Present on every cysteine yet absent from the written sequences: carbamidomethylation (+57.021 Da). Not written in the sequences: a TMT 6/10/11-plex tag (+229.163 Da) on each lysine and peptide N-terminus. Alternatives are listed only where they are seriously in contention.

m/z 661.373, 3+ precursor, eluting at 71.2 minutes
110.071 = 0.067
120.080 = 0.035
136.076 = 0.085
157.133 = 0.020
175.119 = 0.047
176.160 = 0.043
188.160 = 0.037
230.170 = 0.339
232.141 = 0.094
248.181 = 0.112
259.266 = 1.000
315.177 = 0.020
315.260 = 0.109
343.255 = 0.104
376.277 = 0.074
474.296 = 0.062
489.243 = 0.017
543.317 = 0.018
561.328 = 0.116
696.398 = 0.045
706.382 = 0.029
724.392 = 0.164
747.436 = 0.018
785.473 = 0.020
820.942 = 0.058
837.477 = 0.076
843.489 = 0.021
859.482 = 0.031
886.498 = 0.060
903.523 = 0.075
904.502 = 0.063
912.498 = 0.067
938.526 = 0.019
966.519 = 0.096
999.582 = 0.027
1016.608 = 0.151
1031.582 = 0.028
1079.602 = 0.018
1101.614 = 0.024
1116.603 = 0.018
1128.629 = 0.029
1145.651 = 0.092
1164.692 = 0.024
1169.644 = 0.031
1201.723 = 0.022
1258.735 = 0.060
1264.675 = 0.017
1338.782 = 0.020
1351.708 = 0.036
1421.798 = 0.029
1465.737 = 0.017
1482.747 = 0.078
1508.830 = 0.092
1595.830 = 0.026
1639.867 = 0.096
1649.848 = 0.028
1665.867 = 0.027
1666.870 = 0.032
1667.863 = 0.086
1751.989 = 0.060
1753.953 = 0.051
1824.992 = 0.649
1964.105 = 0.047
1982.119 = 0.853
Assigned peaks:
175.119,y1
232.141,y2
489.243,y4
903.523,y6
1016.608,y7
1145.651,y8
1258.735,y9
1421.798,y10
1508.830,y11
1639.867,y12
343.255,b1
474.296,b2
561.328,b3
724.392,b4
837.477,b5
966.519,b6
1079.602,b7
904.502,b12^2
886.498,y6-NH3
999.582,y7-NH3
1128.629,y8-NH3
543.317,b3-H2O
706.382,b4-H2O
315.260,a1
696.398,a4
938.526,a6
1982.119,precursor
136.076,Y immonium
230.170,cleaved tag
Putative peptide: IMSYIEIGKQEGR
Estimated probability: 90%
Chemical formula: C82[13C]8H150N20[15N]2O25S
Theoretical neutral mass: 1981.1072 Da
Matched intensity: 51%
Bonds covered: 10 of 12
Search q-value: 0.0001
Source protein: 1-pyrroline-5-carboxylate dehydrogenase 2 (putC, P94391)
Residues: 371-383
Taxon: Bacillus subtilis
Residues the ladder does not order: G8-K9, Q10-E11

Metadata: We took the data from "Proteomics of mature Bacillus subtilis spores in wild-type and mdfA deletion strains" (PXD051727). The sample derives from Bacillus subtilis PY79. Sample conditions: strain: PY79; material: mature spores; extract: high pH reversed-phase peptide fraction; fraction: 6. Digestion was done with trypsin. Instrument for these spectra: Orbitrap Fusion.